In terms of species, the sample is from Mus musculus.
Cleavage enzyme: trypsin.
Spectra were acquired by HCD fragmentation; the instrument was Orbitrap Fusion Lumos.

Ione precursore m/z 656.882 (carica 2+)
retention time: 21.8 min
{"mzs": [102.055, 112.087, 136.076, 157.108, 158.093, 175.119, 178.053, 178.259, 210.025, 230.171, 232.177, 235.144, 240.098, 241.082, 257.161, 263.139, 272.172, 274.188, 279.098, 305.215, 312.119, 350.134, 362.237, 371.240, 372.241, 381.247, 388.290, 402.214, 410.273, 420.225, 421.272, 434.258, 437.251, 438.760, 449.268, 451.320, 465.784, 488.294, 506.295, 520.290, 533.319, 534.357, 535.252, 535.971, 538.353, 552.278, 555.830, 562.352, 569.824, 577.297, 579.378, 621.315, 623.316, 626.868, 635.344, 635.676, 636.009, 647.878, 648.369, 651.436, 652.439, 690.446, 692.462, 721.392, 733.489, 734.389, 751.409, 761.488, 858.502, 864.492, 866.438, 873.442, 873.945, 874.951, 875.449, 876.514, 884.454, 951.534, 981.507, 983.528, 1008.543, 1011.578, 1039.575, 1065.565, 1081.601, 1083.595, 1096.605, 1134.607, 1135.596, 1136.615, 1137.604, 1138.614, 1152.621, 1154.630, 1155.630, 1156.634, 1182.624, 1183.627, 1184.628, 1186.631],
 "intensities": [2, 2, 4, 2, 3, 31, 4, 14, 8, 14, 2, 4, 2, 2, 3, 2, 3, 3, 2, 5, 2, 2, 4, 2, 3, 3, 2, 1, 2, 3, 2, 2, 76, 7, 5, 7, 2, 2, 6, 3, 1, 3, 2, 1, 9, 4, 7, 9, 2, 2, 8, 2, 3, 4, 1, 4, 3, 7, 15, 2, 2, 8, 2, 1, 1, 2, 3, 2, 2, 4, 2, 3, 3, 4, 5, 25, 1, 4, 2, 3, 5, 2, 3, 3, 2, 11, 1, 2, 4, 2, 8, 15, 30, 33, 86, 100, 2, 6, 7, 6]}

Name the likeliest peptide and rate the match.
1) GSLK[TMTpro]ADYVR | 95%

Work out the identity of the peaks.
* 112.087 = imm(R-NH3)
* 136.076 = imm(Y)
* 157.108 = y1-H2O
* 158.093 = y1-NH3
* 175.119 = y1
* 257.161 = y2-NH3
* 274.188 = y2
* 305.215 = intact tag
* 350.134 = int ADY
* 372.241 = b5-H2O^2
* 381.247 = b5^2
* 420.225 = y3-NH3
* 437.251 = y3
* 438.760 = b6^2
* 520.290 = b7^2
* 535.252 = y4-NH3
* 552.278 = y4
* 569.824 = b8^2
* 623.316 = y5
* 647.878 = precursor-H2O^2
* 648.369 = precursor-NH3^2
* 690.446 = b4
* 733.489 = a5
* 761.488 = b5
* 858.502 = b6-H2O
* 876.514 = b6
* 1011.578 = a7
* 1039.575 = b7

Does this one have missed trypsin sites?
missed=1; after K4.

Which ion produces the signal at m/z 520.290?
Peak at m/z 520.290, assigned b7^2: the first 7 residues (GSLKADY), charge 2+.

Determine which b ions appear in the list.
b4, b5, b6, b7 and b8.